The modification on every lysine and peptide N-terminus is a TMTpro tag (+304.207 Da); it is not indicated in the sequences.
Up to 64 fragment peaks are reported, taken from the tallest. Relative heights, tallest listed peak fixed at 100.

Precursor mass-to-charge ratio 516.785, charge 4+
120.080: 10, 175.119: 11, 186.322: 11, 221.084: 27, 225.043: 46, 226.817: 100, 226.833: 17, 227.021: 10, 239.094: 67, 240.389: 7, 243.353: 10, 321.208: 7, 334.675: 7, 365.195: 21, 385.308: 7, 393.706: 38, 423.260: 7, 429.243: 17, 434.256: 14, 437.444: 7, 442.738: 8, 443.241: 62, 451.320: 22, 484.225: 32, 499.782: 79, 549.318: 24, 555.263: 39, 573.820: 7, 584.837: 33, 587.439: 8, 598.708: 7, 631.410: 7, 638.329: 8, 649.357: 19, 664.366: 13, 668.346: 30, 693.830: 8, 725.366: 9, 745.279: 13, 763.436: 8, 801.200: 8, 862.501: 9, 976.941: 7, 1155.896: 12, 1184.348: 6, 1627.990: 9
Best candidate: ASHEGVLVAEVIAGHN(deam)R
Match confidence: 90%
Other candidates: none
PTMs: deamidation on N16 | Chemical formula: C83[13C]7H147N25[15N]2O28 | Monoisotopic mass: 2063.1084 Da | Cleavages seen: 11 of 16 | Protein's organism: Bdellovibrio bacteriovorus | Measured neutral mass: 2063.111 Da | Residues the ladder does not order: A1-E4, G14-N16
Matched peaks: {"499.78": "b7++", "443.24": "b6++", "555.26": "y5", "393.71": "b5++", "584.84": "b9++", "484.23": "y4", "668.35": "y6", "549.32": "b8++", "365.20": "b4++", "649.36": "b10++", "175.12": "y1", "334.68": "y6++"}

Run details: The peptides come from proteins digested with trypsin. Instrument: Orbitrap Fusion Lumos.